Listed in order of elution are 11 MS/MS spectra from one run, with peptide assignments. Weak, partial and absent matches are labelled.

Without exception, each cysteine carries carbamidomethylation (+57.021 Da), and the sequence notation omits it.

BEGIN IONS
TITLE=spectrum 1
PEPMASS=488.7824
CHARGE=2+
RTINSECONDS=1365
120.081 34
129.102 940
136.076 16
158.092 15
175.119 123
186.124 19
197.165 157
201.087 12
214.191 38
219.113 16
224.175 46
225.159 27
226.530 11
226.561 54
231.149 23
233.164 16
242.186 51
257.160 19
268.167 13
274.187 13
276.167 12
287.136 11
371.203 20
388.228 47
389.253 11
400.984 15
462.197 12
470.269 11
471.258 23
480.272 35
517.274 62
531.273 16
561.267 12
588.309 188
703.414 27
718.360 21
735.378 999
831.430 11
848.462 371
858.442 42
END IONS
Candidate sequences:
1. KIFVANER (confidence 75%)
Matched peaks:
175.12  y1
588.31  y5
735.38  y6
848.46  y7
242.19  b2
389.25  b3
158.09  y1-NH3
287.14  y2-NH3
831.43  y7-NH3
224.18  b2-H2O
225.16  b2-NH3
214.19  a2
480.27  precursor-NH3++
120.08  imm(F)

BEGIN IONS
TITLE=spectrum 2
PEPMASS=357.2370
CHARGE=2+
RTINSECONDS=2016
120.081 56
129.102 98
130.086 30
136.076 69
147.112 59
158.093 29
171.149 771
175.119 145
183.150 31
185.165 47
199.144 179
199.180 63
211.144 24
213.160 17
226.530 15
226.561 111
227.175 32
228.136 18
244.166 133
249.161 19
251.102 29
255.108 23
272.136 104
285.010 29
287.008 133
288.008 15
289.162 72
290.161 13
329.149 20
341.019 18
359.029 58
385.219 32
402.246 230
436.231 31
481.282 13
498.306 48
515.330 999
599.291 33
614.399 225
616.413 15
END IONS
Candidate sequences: unknown

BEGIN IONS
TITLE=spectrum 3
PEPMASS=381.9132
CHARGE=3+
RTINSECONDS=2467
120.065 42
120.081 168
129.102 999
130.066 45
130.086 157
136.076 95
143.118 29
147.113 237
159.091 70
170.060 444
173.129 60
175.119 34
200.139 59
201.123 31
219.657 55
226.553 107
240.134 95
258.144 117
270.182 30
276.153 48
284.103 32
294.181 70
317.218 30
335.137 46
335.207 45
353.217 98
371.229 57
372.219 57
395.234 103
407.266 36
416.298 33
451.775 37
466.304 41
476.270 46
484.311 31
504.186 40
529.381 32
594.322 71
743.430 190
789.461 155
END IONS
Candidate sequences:
1. IKIPLREFK (confidence 85%)
Mass error: +0.2 ppm
Taxon: Fervidobacterium pennivorans
Matched peaks:
147.11  y1
294.18  y2
789.46  y6
395.23  y6++
451.78  y7++
129.10  y1-H2O
130.09  y1-NH3
120.08  imm(F)

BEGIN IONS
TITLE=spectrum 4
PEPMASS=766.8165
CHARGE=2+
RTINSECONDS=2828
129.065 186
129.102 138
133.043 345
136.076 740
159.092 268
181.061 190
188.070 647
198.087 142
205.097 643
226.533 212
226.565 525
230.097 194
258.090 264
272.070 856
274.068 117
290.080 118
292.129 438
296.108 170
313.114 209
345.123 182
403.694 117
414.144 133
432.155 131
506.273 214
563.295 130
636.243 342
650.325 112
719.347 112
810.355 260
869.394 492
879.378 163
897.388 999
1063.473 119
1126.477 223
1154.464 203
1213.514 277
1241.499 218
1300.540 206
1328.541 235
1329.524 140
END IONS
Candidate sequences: not identified

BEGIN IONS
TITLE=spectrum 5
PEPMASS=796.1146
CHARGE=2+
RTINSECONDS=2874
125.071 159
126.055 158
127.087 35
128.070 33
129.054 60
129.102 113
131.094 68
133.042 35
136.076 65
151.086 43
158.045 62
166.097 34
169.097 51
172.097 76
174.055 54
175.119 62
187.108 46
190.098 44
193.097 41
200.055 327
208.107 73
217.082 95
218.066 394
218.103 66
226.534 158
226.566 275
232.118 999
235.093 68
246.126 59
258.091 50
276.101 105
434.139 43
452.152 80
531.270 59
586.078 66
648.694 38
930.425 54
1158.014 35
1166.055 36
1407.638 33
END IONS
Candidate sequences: no reliable match

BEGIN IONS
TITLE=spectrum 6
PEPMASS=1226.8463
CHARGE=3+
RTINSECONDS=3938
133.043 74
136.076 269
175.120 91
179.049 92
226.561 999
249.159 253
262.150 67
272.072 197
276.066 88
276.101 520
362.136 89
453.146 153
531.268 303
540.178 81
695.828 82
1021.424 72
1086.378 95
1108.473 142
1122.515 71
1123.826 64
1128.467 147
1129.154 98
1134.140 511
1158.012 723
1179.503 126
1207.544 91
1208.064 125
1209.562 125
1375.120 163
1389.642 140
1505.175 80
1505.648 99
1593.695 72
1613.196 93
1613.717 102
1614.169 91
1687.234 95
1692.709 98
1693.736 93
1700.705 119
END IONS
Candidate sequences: none found

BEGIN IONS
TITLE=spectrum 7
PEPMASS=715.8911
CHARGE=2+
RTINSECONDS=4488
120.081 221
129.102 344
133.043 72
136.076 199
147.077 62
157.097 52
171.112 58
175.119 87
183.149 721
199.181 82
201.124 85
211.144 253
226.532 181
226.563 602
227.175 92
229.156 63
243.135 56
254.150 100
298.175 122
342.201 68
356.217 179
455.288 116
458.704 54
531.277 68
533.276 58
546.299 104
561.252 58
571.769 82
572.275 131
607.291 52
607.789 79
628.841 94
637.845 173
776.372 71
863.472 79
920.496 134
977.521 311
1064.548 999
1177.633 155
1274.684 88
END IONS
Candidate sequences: no peptide assigned

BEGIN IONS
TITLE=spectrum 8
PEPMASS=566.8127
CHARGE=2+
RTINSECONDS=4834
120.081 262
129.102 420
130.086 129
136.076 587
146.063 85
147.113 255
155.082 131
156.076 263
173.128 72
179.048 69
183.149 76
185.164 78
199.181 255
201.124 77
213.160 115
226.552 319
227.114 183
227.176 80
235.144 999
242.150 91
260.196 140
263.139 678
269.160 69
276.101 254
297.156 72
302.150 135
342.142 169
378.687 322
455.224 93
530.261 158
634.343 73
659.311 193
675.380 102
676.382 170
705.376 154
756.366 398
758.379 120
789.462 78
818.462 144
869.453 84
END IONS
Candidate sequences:
1. GGSIIAGWMIK (confidence 90%)
Mass error: -0.2 ppm
Taxon: Fervidobacterium pennivorans
Matched peaks:
147.11  y1
260.20  y2
634.34  y5
705.38  y6
818.46  y7
129.10  y1-H2O
130.09  y1-NH3
297.16  b4-H2O

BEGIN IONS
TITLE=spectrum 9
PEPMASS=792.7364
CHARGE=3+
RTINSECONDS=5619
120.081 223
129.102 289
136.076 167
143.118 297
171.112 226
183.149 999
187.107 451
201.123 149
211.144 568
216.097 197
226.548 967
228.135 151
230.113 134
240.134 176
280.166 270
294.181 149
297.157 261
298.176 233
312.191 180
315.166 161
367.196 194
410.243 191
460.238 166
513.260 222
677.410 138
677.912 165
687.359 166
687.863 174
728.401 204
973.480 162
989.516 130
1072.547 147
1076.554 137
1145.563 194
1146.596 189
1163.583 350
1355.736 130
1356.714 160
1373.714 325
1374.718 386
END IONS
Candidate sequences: no confident match

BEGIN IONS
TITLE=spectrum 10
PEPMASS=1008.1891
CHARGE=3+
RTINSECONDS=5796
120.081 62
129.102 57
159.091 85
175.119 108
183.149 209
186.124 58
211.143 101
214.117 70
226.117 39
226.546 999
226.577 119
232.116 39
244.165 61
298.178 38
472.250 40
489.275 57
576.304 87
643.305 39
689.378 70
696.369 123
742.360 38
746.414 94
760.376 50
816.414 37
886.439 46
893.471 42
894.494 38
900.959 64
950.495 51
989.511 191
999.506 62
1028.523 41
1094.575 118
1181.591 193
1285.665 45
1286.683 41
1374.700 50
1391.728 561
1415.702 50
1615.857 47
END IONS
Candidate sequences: unknown

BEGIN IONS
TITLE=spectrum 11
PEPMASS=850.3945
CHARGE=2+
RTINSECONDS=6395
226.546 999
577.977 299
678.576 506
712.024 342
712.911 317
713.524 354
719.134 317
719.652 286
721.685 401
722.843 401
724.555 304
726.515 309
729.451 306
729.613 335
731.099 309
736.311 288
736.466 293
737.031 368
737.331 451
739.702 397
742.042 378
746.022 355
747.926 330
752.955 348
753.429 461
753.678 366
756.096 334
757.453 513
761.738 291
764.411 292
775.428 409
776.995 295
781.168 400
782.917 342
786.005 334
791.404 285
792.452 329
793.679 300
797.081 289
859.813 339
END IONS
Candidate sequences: no peptide assigned

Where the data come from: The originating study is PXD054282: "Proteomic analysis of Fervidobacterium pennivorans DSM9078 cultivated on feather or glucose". Organism of origin: Fervidobacterium pennivorans DSM 9078. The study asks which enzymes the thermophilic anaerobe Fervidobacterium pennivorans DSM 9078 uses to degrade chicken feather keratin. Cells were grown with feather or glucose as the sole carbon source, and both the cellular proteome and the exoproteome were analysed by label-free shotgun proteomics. Experimental condition: strain: DSM 9078; genome: CP003260. Proteins were subjected to digestion with trypsin. The experiment used Orbitrap Exploris 480 as its mass spectrometer.